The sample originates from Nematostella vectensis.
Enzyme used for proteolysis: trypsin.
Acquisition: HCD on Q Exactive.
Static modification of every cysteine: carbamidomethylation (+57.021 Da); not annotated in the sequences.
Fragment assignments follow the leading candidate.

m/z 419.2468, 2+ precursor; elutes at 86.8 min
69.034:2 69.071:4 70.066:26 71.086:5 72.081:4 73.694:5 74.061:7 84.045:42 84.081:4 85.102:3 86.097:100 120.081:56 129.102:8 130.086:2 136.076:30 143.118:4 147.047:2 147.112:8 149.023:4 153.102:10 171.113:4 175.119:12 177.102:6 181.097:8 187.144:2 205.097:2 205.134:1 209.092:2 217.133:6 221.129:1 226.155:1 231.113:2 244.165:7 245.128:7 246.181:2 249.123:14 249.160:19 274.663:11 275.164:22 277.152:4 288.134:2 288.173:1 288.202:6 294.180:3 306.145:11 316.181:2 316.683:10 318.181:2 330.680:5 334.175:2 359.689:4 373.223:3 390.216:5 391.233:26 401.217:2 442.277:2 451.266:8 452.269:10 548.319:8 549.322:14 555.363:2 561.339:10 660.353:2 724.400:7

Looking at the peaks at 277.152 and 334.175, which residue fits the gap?
It works out to 57.023, which fits glycine (G) (residue mass 57.021).

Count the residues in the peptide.
7 amino acid residues.

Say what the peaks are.
70.066 = imm P, 84.081 = imm K-17, 86.097 = imm L/I, 120.081 = imm F, 129.102 = y(1)-18, 130.086 = y(1)-17, 136.076 = imm Y, 143.118 = int(GL-28), 147.112 = y(1), 171.113 = int(GL), 217.133 = int(PF-28), 245.128 = int(PF), 249.160 = a(2), 277.152 = b(2), 294.180 = y(2), 334.175 = b(3), 373.223 = y(3)-18, 391.233 = y(3), 561.339 = y(5), 724.400 = y(6)

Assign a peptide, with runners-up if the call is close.
1. IYGLPFK | near certain, 99%

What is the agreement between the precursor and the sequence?
Referenced to the computed m/z of 419.2471, the error is -0.7 ppm.

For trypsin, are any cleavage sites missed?
Missed cleavages: none.